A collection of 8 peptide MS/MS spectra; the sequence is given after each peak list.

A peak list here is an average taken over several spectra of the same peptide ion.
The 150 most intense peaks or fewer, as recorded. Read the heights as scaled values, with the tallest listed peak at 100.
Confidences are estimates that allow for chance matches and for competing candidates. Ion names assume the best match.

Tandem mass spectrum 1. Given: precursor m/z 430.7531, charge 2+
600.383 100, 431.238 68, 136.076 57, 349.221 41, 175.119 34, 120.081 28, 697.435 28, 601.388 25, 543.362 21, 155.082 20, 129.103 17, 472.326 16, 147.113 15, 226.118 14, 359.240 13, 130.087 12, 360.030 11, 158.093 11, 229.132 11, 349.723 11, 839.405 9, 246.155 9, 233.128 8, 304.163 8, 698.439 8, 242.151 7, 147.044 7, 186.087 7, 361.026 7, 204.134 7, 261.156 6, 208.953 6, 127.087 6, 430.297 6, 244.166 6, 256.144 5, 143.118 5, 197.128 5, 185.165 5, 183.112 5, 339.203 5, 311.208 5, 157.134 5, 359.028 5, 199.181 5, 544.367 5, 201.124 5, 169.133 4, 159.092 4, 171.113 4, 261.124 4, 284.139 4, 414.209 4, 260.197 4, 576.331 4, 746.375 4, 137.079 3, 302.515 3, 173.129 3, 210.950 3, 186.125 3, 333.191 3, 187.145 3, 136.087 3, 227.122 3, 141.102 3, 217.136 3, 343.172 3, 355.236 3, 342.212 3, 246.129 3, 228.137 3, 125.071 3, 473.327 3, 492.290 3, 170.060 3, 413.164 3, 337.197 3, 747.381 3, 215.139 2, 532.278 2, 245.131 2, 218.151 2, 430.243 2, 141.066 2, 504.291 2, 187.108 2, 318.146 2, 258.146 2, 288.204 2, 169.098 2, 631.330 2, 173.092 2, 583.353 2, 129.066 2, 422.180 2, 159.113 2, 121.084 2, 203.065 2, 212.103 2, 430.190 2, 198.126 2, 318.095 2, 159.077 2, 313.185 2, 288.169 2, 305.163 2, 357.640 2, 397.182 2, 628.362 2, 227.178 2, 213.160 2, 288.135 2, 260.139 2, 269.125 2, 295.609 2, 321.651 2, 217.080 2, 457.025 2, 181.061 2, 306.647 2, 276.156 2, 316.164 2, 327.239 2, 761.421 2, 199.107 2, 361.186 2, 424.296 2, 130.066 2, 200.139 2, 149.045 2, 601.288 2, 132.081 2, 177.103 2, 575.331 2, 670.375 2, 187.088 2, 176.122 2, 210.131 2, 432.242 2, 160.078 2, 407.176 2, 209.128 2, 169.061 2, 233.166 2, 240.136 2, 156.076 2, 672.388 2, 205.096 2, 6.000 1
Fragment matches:
175.119: y_1
246.155: y_2
359.240: y_3
472.326: y_4
543.362: y_5
600.383: y_6
697.435: y_7
349.221: y_7 2+
261.124: b_2
318.146: b_3
158.093: y_1-NH3
229.132: y_2-NH3
342.212: y_3-NH3
583.353: y_6-NH3
233.128: a_2
127.087: internal PG-CO
129.066: internal GA
155.082: internal PG
199.181: internal LL-CO
226.118: internal PGA
227.178: internal LL
242.151: internal GAL
339.203: internal PGAL
355.236: internal GALL
136.076: immonium Y
137.079: immonium Y isotope
176.122: y_1 isotope
227.122: internal PGA isotope
349.723: y_7 2+ isotope
473.327: y_4 isotope
544.367: y_5 isotope
601.388: y_6 isotope
698.439: y_7 isotope
Match: YPGALLAR
Confidence: near certain, 99%
Modified residues: none | Elemental formula: C40H65N11O10 | Backbone bonds with an ion: 7 of 7

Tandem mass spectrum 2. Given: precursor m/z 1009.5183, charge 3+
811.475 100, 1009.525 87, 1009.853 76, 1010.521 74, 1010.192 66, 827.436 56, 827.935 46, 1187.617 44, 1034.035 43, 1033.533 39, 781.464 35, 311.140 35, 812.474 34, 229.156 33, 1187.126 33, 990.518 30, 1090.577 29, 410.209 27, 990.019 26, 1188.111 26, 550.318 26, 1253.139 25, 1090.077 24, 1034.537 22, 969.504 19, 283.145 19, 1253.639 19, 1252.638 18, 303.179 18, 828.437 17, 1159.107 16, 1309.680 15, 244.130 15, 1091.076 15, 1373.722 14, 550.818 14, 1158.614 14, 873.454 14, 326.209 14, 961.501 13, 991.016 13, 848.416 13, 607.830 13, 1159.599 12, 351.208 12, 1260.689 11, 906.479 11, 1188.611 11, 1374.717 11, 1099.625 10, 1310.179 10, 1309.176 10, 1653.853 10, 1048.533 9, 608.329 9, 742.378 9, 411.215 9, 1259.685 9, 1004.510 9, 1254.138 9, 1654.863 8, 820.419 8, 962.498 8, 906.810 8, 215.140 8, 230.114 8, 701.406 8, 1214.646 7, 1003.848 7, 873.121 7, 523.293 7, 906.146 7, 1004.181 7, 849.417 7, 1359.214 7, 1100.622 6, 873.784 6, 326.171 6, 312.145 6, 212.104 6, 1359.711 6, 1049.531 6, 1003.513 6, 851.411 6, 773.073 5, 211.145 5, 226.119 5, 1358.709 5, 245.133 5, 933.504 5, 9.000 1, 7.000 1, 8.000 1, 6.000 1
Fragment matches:
303.179: y_2
701.406: y_5
351.208: y_5 2+
1099.625: y_9
550.318: y_9 2+
1214.646: y_10
607.830: y_10 2+
742.378: y_13 2+
1653.853: y_15
827.436: y_15 2+
990.019: y_18 2+
1033.533: y_19 2+
1090.077: y_20 2+
1158.614: y_21 2+
1187.126: y_22 2+
1252.638: y_23 2+
1309.176: y_24 2+
873.121: y_24 3+
1358.709: y_25 2+
906.146: y_25 3+
311.140: b_2
410.209: b_3
523.293: b_4
848.416: b_7
961.501: b_8
1048.533: b_9
283.145: a_2
820.419: a_7
933.504: a_8
1003.513: p-H2O 3+
1009.525: p 3+
211.145: internal PL
245.133: internal LM
326.171: internal PLD
312.145: b_2 isotope
411.215: b_3 isotope
550.818: y_9 2+ isotope
608.329: y_10 2+ isotope
827.935: y_15 2+ isotope
828.437: y_15 2+ 2nd isotope
849.417: b_7 isotope
873.454: y_24 3+ isotope
873.784: y_24 3+ 2nd isotope
906.479: y_25 3+ isotope
906.810: y_25 3+ 2nd isotope
962.498: b_8 isotope
990.518: y_18 2+ isotope
991.016: y_18 2+ 2nd isotope
1003.848: p-H2O 3+ isotope
1004.181: p-H2O 3+ 2nd isotope
1004.510: p-H2O 3+ 3rd isotope
1009.853: p 3+ isotope
1010.192: p 3+ 2nd isotope
1010.521: p 3+ 3rd isotope
1034.035: y_19 2+ isotope
1034.537: y_19 2+ 2nd isotope
1049.531: b_9 isotope
1090.577: y_20 2+ isotope
1091.076: y_20 2+ 2nd isotope
1100.622: y_9 isotope
1159.107: y_21 2+ isotope
1159.599: y_21 2+ 2nd isotope
1187.617: y_22 2+ isotope
1188.111: y_22 2+ 2nd isotope
1188.611: y_22 2+ 3rd isotope
1253.139: y_23 2+ isotope
1253.639: y_23 2+ 2nd isotope
1254.138: y_23 2+ 3rd isotope
1309.680: y_24 2+ isotope
1310.179: y_24 2+ 2nd isotope
1359.214: y_25 2+ isotope
1359.711: y_25 2+ 2nd isotope
1654.863: y_15 isotope
Match: YFVLMGHLSPLDGIGPDDIGLDRLEQR
Confidence: near certain, 99%
Modified residues: none | Elemental formula: C135H212N36O41S | Backbone bonds with an ion: 14 of 26

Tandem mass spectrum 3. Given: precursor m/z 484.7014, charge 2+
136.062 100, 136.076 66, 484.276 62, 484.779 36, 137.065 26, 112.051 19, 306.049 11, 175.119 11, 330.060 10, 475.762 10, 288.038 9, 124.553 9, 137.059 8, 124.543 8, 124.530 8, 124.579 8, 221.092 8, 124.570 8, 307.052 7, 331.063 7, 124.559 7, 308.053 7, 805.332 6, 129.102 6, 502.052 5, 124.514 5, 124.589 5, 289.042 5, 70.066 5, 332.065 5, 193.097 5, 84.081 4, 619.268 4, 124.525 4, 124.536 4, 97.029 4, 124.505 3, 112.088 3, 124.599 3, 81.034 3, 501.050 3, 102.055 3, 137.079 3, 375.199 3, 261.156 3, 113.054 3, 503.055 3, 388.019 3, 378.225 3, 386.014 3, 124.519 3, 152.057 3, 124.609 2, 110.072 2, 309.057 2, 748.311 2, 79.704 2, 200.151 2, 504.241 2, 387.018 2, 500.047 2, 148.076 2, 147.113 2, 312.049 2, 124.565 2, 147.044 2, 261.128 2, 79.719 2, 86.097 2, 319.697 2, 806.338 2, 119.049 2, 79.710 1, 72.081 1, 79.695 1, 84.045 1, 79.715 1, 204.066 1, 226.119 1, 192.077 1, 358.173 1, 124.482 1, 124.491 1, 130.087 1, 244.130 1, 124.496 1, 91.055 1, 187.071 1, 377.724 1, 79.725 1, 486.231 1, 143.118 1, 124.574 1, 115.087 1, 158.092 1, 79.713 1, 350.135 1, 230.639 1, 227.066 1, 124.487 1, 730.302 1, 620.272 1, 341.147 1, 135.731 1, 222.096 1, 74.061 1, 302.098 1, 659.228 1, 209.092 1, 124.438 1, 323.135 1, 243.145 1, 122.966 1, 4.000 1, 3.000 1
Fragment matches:
147.113: y_1
261.156: y_2
375.199: y_3
504.241: y_4
619.268: y_5
748.311: y_6
805.332: y_7
221.092: b_2
350.135: b_3
129.102: y_1-H2O
130.087: y_1-NH3
243.145: y_2-H2O
244.130: y_2-NH3
358.173: y_3-NH3
486.231: y_4-H2O
730.302: y_6-H2O
193.097: a_2
302.098: internal GED
84.045: immonium E-H2O
84.081: immonium K-NH3
102.055: immonium E
136.076: immonium Y
137.079: immonium Y isotope
222.096: b_2 isotope
620.272: y_5 isotope
806.338: y_7 isotope
Match: YGEDENNK
Confidence: near certain, 99%
Modified residues: none | Elemental formula: C39H57N11O18 | Backbone bonds with an ion: 7 of 7

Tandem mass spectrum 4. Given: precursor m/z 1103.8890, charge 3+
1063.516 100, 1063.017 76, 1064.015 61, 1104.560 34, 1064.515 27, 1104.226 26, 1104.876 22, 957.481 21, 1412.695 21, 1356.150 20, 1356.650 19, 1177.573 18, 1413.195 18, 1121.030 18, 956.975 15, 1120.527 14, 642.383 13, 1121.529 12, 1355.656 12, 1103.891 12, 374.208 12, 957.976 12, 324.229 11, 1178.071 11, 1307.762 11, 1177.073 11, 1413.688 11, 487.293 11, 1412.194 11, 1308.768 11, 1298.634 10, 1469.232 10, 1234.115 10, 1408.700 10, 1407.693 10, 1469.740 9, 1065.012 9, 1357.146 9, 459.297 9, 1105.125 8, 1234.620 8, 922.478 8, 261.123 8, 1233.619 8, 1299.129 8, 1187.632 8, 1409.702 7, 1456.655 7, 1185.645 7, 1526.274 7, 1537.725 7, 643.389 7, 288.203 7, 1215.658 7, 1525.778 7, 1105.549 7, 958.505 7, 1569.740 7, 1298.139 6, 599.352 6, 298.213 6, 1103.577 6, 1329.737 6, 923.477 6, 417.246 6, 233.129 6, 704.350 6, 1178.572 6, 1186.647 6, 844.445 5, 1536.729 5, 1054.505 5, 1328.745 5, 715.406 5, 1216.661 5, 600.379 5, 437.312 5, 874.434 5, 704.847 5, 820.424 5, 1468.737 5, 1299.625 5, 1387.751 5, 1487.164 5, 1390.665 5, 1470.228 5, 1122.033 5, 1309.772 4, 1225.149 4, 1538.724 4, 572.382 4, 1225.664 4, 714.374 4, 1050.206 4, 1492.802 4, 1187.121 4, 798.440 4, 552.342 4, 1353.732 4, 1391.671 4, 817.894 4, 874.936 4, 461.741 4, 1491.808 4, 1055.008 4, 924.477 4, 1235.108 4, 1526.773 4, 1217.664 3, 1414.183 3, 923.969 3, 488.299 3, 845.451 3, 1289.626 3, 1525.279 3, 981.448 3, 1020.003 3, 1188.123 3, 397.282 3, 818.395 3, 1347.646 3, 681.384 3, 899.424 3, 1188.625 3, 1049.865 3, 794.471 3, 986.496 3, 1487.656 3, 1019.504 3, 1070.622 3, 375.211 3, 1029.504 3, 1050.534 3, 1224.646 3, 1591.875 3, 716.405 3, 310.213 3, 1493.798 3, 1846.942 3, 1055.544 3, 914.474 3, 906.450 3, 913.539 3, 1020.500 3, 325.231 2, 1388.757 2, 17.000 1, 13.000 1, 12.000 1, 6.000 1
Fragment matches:
288.203: y_2
417.246: y_3
922.478: y_7
461.741: y_7 2+
1407.693: y_12
704.350: y_12 2+
906.450: y_15 2+
956.975: y_16 2+
1063.017: y_18 2+
1120.527: y_19 2+
1177.073: y_20 2+
1233.619: y_21 2+
1298.139: y_22 2+
1355.656: y_23 2+
1412.194: y_24 2+
1468.737: y_25 2+
1525.279: y_26 2+
261.123: b_2
374.208: b_3
487.293: b_4
600.379: b_5
715.406: b_6
844.445: b_7
1070.622: b_9
1185.645: b_10
1019.504: y_8-H2O
1390.665: y_12-NH3
1054.505: y_18-NH3 2+
1289.626: y_22-NH3 2+
233.129: a_2
459.297: a_4
572.382: a_5
1103.891: p 3+
324.229: internal PLL
437.312: internal PLLL
552.342: internal PLLLD
681.384: internal PLLLDE
325.231: internal PLL isotope
375.211: b_3 isotope
488.299: b_4 isotope
704.847: y_12 2+ isotope
716.405: b_6 isotope
845.451: b_7 isotope
923.477: y_7 isotope
924.477: y_7 2nd isotope
957.481: y_16 2+ isotope
957.976: y_16 2+ 2nd isotope
1020.500: y_8-H2O isotope
1055.008: y_18-NH3 2+ isotope
1063.516: y_18 2+ isotope
1064.015: y_18 2+ 2nd isotope
1064.515: y_18 2+ 3rd isotope
1104.226: p 3+ isotope
1104.560: p 3+ 2nd isotope
1104.876: p 3+ 3rd isotope
1121.030: y_19 2+ isotope
1121.529: y_19 2+ 2nd isotope
1122.033: y_19 2+ 3rd isotope
1177.573: y_20 2+ isotope
1178.071: y_20 2+ 2nd isotope
1178.572: y_20 2+ 3rd isotope
1186.647: b_10 isotope
1187.632: b_10 2nd isotope
1188.625: b_10 3rd isotope
1234.115: y_21 2+ isotope
1234.620: y_21 2+ 2nd isotope
1235.108: y_21 2+ 3rd isotope
1298.634: y_22 2+ isotope
1299.129: y_22 2+ 2nd isotope
1299.625: y_22 2+ 3rd isotope
1356.150: y_23 2+ isotope
1356.650: y_23 2+ 2nd isotope
1357.146: y_23 2+ 3rd isotope
1391.671: y_12-NH3 isotope
1408.700: y_12 isotope
1409.702: y_12 2nd isotope
1412.695: y_24 2+ isotope
1413.195: y_24 2+ 2nd isotope
1413.688: y_24 2+ 3rd isotope
1469.232: y_25 2+ isotope
1469.740: y_25 2+ 2nd isotope
1470.228: y_25 2+ 3rd isotope
1525.778: y_26 2+ isotope
1526.274: y_26 2+ 2nd isotope
1526.773: y_26 2+ 3rd isotope
Match: YPLLLDELLDPN(deam)TLYQPTATDAYRDELR
Confidence: very likely, 95%
Modified residues: deamidation on N12 | Elemental formula: C149H229N35O50 | Backbone bonds with an ion: 15 of 27

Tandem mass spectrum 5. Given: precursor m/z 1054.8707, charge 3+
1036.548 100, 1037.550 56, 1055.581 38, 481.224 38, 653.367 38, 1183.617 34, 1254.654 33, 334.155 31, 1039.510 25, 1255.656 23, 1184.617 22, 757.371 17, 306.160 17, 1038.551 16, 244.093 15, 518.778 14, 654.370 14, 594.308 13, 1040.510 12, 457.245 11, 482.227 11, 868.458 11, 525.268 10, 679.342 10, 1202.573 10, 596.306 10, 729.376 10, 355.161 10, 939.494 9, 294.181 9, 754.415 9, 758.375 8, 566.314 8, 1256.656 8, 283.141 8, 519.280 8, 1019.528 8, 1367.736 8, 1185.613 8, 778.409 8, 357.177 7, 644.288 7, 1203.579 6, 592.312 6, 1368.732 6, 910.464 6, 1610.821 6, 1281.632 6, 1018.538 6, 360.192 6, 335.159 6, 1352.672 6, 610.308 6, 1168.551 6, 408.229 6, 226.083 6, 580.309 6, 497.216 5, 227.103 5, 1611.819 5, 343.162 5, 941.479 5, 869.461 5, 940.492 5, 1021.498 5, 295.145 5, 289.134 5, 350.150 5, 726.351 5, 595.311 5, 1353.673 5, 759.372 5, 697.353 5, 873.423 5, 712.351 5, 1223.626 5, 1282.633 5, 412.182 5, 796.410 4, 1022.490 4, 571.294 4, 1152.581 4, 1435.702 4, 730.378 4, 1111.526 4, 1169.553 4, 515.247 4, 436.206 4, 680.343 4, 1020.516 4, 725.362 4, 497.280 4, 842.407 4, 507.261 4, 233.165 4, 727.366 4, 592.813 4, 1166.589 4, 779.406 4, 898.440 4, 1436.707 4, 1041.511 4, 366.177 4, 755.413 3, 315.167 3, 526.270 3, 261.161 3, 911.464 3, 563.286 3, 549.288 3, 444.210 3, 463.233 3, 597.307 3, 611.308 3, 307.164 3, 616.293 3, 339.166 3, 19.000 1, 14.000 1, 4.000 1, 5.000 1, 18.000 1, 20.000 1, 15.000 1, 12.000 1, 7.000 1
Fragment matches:
294.181: y_2
457.245: y_3
653.367: y_5
754.415: y_6
868.458: y_7
939.494: y_8
1036.548: y_9
518.778: y_9 2+
1183.617: y_10
592.312: y_10 2+
1254.654: y_11
1367.736: y_12
1610.821: y_14
334.155: b_2
481.224: b_3
594.308: b_4
757.371: b_5
1111.526: b_8
1168.551: b_9
1281.632: b_10
1352.672: b_11
1018.538: y_9-H2O
1019.528: y_9-NH3
1166.589: y_10-NH3
1435.702: b_12-H2O
306.160: a_2
566.314: a_4
729.376: a_5
226.083: internal NE-H2O
227.103: internal PE
233.165: internal FI-CO
244.093: internal NE
261.161: internal FI
283.141: internal PAN
295.145: internal FF
315.167: internal TVN
339.166: internal NEI-H2O
343.162: internal VNE
355.161: internal PEQ
357.177: internal NEI
360.192: internal PVY
408.229: internal FFI
412.182: internal PEQG
444.210: internal TVNE
507.261: internal PVYF
525.268: internal PEQGI
571.294: internal FFIY
580.309: internal PANTPV
596.306: internal PEQGIA
307.164: a_2 isotope
335.159: b_2 isotope
482.227: b_3 isotope
519.280: y_9 2+ isotope
526.270: internal PEQGI isotope
592.813: y_10 2+ isotope
595.311: b_4 isotope
597.307: internal PEQGIA isotope
654.370: y_5 isotope
730.378: a_5 isotope
755.413: y_6 isotope
758.375: b_5 isotope
759.372: b_5 2nd isotope
869.461: y_7 isotope
940.492: y_8 isotope
1020.516: y_9-NH3 isotope
1037.550: y_9 isotope
1038.551: y_9 2nd isotope
1169.553: b_9 isotope
1184.617: y_10 isotope
1185.613: y_10 2nd isotope
1255.656: y_11 isotope
1256.656: y_11 2nd isotope
1282.633: b_10 isotope
1353.673: b_11 isotope
1368.732: y_12 isotope
1436.707: b_12-H2O isotope
1611.819: y_14 isotope
Match: WFFIYPEQGIATVNEIAFPANTPVYFK
Confidence: near certain, 99%
Modified residues: none | Elemental formula: C156H216N32O39 | Backbone bonds with an ion: 19 of 26

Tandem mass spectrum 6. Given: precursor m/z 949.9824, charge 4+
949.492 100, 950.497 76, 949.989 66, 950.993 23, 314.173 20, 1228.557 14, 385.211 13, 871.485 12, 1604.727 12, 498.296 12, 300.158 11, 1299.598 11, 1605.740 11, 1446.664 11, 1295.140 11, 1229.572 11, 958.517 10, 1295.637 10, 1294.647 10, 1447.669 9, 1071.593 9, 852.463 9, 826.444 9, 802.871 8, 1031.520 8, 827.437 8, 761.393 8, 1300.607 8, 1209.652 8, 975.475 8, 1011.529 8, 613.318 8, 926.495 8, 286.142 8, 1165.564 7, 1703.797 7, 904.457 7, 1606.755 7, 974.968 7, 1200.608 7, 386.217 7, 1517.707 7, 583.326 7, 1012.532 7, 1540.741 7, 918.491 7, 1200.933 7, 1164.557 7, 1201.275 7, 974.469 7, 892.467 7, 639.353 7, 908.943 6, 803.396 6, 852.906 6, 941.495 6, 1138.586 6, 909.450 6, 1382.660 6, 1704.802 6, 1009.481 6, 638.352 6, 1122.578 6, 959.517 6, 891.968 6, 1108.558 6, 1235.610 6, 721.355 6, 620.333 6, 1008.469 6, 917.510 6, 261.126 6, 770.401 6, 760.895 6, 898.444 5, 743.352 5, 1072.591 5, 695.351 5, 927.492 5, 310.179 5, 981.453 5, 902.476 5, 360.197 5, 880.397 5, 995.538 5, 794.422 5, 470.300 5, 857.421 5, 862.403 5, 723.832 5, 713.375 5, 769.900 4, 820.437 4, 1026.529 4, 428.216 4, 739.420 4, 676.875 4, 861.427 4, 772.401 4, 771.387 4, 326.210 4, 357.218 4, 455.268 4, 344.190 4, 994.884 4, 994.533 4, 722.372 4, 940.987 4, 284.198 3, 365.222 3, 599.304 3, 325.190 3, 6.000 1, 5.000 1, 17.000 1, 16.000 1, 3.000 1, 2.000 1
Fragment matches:
310.179: y_2
743.352: y_6
880.397: y_7
1008.469: y_8
1228.557: y_10
1299.598: y_11
1446.664: y_12
723.832: y_12 2+
1517.707: y_13
1604.727: y_14
802.871: y_14 2+
1703.797: y_15
908.943: y_16 2+
974.469: y_17 2+
1294.647: y_23 2+
314.173: b_3
385.211: b_4
498.296: b_5
1209.652: b_11
862.403: y_7-H2O
1164.557: y_10-CH4SO
1382.660: y_12-CH4SO
1540.741: y_14-CH4SO
941.495: b_9-H2O
357.218: a_4
470.300: a_5
949.989: p 4+
284.198: internal ALV
286.142: internal VDA
300.158: internal DAL
386.217: b_4 isotope
909.450: y_16 2+ isotope
974.968: y_17 2+ isotope
975.475: y_17 2+ 2nd isotope
1009.481: y_8 isotope
1165.564: y_10-CH4SO isotope
1229.572: y_10 isotope
1295.140: y_23 2+ isotope
1295.637: y_23 2+ 2nd isotope
1300.607: y_11 isotope
1447.669: y_12 isotope
1605.740: y_14 isotope
1606.755: y_14 2nd isotope
1704.802: y_15 isotope
Match: VVDALVTNFHLPESTLIMLVSAFAGYQHTM(ox)NAYK
Confidence: very likely, 90%
Modified residues: oxidation on M30 | Elemental formula: C173H266N42O50S2 | Backbone bonds with an ion: 16 of 33

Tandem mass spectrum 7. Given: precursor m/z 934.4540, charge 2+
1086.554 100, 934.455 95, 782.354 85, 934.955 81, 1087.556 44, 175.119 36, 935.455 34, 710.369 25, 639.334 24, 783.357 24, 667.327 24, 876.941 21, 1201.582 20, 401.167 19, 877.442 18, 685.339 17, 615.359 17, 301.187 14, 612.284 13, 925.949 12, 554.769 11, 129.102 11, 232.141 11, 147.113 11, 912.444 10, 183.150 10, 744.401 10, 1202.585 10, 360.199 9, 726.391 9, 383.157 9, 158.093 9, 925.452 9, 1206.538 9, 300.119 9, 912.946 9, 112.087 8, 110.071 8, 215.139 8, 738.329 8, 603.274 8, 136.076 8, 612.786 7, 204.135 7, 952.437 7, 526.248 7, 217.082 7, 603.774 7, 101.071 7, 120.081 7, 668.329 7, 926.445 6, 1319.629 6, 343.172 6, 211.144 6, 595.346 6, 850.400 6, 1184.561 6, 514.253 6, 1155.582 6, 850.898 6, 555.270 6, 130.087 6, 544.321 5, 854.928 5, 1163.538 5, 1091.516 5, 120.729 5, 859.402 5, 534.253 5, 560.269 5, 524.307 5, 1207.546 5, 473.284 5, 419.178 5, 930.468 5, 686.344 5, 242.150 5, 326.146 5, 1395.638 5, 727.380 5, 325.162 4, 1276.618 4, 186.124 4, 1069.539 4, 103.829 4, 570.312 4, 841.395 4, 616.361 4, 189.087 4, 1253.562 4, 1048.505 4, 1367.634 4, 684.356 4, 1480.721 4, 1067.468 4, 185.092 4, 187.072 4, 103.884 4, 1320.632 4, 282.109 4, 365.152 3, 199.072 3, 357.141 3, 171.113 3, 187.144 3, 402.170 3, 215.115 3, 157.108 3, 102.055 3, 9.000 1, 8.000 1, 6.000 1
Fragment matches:
175.119: y_1
232.141: y_2
360.199: y_3
473.284: y_4
544.321: y_5
615.359: y_6
744.401: y_7
930.468: y_9
1086.554: y_11
1201.582: y_12
667.327: b_6
782.354: b_7
1253.562: b_12
1395.638: b_14
157.108: y_1-H2O
158.093: y_1-NH3
215.115: y_2-NH3
343.172: y_3-NH3
726.391: y_7-H2O
727.380: y_7-NH3
1069.539: y_11-NH3
1184.561: y_12-NH3
639.334: a_6
1367.634: a_14
925.452: p-H2O 2+
925.949: p-NH3 2+
934.455: p 2+
187.072: internal GE
187.144: internal TI-CO
215.139: internal TI
242.150: internal IQ
401.167: internal EEAA
101.071: immonium Q
102.055: immonium E
112.087: immonium R-NH3
402.170: internal EEAA isotope
616.361: y_6 isotope
668.329: b_6 isotope
783.357: b_7 isotope
926.445: p-NH3 2+ isotope
934.955: p 2+ isotope
935.455: p 2+ 2nd isotope
1087.556: y_11 isotope
1202.585: y_12 isotope
Match: DTTTIIDGVGEEAAIQGR, carrying a sodium ion in place of a proton (+21.982 Da) at an undetermined site
Confidence: near certain, 99%

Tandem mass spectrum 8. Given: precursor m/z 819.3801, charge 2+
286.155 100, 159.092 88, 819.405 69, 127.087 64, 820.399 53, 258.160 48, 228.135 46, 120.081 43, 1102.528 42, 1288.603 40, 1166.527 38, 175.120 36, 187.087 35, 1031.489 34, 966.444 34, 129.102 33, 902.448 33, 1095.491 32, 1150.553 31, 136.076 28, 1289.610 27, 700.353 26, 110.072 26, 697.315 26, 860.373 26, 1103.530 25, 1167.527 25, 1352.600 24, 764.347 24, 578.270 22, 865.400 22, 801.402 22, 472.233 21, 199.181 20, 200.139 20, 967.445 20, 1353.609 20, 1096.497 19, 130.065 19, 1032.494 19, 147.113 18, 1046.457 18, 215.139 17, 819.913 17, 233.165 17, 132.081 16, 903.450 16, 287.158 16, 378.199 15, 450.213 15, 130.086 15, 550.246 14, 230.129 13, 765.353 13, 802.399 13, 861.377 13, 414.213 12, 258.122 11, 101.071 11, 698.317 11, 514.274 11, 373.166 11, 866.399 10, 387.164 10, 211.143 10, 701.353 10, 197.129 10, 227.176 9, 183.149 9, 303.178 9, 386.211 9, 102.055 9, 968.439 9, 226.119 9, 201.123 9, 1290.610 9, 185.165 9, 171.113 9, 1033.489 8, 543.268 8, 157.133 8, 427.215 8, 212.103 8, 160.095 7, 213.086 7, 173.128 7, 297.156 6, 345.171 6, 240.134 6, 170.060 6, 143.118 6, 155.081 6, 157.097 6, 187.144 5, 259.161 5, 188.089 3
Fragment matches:
175.120: y_1
303.178: y_2
450.213: y_3
578.270: y_4
764.347: y_5
865.400: y_6
966.444: y_7
1095.491: y_8
1166.527: y_9
1352.600: y_10
286.155: b_2
472.233: b_3
543.268: b_4
386.211: y_3-CH4SO
514.274: y_4-CH4SO
700.353: y_5-CH4SO
801.402: y_6-CH4SO
902.448: y_7-CH4SO
1031.489: y_8-CH4SO
1102.528: y_9-CH4SO
1288.603: y_10-CH4SO
258.160: a_2
387.164: internal WAE
101.071: immonium Q
102.055: immonium E
159.092: immonium W
160.095: immonium W isotope
259.161: a_2 isotope
287.158: b_2 isotope
701.353: y_5-CH4SO isotope
765.353: y_5 isotope
802.399: y_6-CH4SO isotope
866.399: y_6 isotope
903.450: y_7-CH4SO isotope
967.445: y_7 isotope
968.439: y_7 2nd isotope
1032.494: y_8-CH4SO isotope
1033.489: y_8-CH4SO 2nd isotope
1096.497: y_8 isotope
1103.530: y_9-CH4SO isotope
1167.527: y_9 isotope
1289.610: y_10-CH4SO isotope
1290.610: y_10-CH4SO 2nd isotope
1353.609: y_10 isotope
Match: VWWAETTWQM(ox)QR
Confidence: near certain, 99%
Modified residues: oxidation on M10 | Elemental formula: C75H104N20O20S | Backbone bonds with an ion: 10 of 11

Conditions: The sample originates from Escherichia coli. The data were collected using HCD fragmentation.